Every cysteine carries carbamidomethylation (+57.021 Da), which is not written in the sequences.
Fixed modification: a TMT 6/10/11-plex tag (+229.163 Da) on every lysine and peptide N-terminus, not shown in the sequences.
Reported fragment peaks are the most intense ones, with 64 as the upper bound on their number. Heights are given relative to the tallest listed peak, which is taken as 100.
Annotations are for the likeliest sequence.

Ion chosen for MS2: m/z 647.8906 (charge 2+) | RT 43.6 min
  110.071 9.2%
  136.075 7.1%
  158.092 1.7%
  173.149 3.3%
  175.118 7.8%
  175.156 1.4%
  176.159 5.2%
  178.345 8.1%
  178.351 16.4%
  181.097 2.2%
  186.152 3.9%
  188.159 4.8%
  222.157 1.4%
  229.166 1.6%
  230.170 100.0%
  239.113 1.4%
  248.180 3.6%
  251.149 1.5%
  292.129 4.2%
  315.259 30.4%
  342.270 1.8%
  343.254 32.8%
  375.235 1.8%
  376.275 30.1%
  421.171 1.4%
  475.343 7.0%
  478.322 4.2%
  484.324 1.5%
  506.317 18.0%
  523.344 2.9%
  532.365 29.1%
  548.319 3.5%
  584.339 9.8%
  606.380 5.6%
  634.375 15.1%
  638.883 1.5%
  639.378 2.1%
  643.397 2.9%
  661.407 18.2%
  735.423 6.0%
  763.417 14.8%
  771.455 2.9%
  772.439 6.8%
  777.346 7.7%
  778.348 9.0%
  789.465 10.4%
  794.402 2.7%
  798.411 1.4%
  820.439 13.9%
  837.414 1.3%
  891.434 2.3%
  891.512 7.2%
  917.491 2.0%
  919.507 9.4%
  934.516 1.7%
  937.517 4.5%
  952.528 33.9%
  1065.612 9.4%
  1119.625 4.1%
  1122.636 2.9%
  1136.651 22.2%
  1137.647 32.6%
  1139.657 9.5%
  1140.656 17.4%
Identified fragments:
* 376.275 = y(1)
* 475.343 = y(2)
* 532.365 = y(3)
* 661.407 = y(4)
* 789.465 = y(5)
* 952.528 = y(6)
* 343.254 = b(1)
* 506.317 = b(2)
* 634.375 = b(3)
* 763.417 = b(4)
* 820.439 = b(5)
* 919.507 = b(6)
* 643.397 = y(4)-H2O
* 771.455 = y(5)-H2O
* 772.439 = y(5)-NH3
* 934.516 = y(6)-H2O
* 315.259 = a(1)
* 478.322 = a(2)
* 606.380 = a(3)
* 735.423 = a(4)
* 891.512 = a(6)
* 638.883 = precursor-H2O++
* 639.378 = precursor-NH3++
* 292.129 = int(YQ)
* 421.171 = int(YQE)
* 136.075 = Y immonium
* 230.170 = cleaved tag
Rank 1: IYQEGVK
Confidence: 99%
Mods: only the fixed ones; Chemical formula: C54[13C]8H101N11[15N]2O16; Matched intensity: 65%; Bonds covered: 6 of 6; Protein match: Trifunctional enzyme subunit alpha, mitochondrial (HADHA, P40939); Protein's organism: Homo sapiens; Precursor neutral mass: 1293.767 Da; Peptide ends: one end was not made by the enzyme; Residues the ladder does not order: none

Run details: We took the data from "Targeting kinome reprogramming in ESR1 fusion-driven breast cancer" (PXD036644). Organisms in this study: Homo sapiens and Mus musculus. Conditions of this sample: material: patient-derived xenograft tumor; clinical group: ER-positive breast cancer; fraction: 04. The peptides result from digestion with trypsin. Instrument: LTQ Orbitrap; fragmentation: HCD.